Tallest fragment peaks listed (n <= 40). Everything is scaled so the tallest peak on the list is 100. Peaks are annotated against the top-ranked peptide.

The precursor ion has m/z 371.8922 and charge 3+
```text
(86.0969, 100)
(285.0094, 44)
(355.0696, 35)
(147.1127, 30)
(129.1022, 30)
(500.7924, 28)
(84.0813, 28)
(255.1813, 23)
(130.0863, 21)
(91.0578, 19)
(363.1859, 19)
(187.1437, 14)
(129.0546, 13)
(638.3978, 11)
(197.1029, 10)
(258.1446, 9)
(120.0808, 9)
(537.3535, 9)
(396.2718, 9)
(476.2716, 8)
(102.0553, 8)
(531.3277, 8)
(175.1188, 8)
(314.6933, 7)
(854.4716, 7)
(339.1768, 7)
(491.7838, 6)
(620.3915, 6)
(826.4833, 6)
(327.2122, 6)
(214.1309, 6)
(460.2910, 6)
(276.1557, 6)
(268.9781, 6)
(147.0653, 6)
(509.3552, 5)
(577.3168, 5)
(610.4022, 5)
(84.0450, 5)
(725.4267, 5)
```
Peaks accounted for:
147.1127	y1
276.1557	y2
363.1859	y3
476.2716	y4
577.3168	y5
500.7924	y9(2+)
327.2122	b3
537.3535	b5
638.3978	b6
129.1022	y1-H2O
130.0863	y1-NH3
258.1446	y2-H2O
491.7838	y9-H2O(2+)
620.3915	b6-H2O
509.3552	a5
610.4022	a6
214.1309	internal GR
84.0450	imm(E-H2O)
84.0813	imm(K-NH3)
86.0969	imm(L/I)
102.0553	imm(E)
Leading candidate: LGRPLTLSEK
Reliability: 99%
Modified residues: none; Molecular formula: C49H88N14O15; Precursor error: -0.5 ppm; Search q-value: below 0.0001; Neutral mass: 1112.655 Da; Stretches of unproven order: G2-R3, P4-L5

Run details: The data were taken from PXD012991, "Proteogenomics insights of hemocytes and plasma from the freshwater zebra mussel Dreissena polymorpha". This sample is of Dreissena polymorpha origin. The proteins had been digested by trypsin. Instrument: Q Exactive.